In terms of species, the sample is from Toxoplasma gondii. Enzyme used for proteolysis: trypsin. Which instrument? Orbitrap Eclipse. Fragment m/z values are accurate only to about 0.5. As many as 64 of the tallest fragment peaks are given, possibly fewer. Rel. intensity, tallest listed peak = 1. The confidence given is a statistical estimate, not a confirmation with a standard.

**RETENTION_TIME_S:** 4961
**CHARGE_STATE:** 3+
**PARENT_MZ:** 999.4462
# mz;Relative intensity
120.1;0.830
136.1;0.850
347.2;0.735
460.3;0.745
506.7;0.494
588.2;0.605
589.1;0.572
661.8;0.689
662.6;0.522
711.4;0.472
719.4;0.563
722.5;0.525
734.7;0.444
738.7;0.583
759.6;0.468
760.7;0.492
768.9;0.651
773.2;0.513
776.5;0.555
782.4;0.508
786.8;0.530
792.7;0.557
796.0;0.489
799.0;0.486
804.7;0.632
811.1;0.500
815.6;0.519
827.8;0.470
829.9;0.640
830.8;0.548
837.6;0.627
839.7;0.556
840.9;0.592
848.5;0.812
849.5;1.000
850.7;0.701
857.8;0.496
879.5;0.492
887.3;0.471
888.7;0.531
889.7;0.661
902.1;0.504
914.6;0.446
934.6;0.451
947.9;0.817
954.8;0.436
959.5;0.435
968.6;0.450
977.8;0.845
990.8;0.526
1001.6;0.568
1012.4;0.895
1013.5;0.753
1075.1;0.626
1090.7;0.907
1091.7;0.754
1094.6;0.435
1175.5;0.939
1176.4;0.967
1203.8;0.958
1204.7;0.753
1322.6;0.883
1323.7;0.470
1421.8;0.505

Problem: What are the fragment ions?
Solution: 347.2 -> y3, 460.3 -> y4, 719.4 -> y6, 848.5 -> y7, 1090.7 -> y9, 1203.8 -> y10, 1012.4 -> b8, 506.7 -> b8++, 1175.5 -> b9, 1322.6 -> b10, 661.8 -> b10++, 711.4 -> b11++, 804.7 -> b13++, 120.1 -> imm. F, 136.1 -> imm. Y, 1091.7 -> y9 iso1, 1204.7 -> y10 iso1, 1323.7 -> b10 iso1

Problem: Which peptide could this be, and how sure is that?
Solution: RC(+57.02)EC(+57.02)DAGYYFVGESVLNQEC(+57.02)VLAEK, very strong, 99%

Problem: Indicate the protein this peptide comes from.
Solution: Cysteine repeat modular protein A (TGRH88_069420, A0A7J6K144), residues 1603 to 1627.

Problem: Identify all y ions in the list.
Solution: y3, y4, y6, y7, y9 and y10.

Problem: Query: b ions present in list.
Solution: b8, b9, b10, b11 and b13.

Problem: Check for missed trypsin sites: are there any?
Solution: Cleavage did not occur after R1; the total is 1.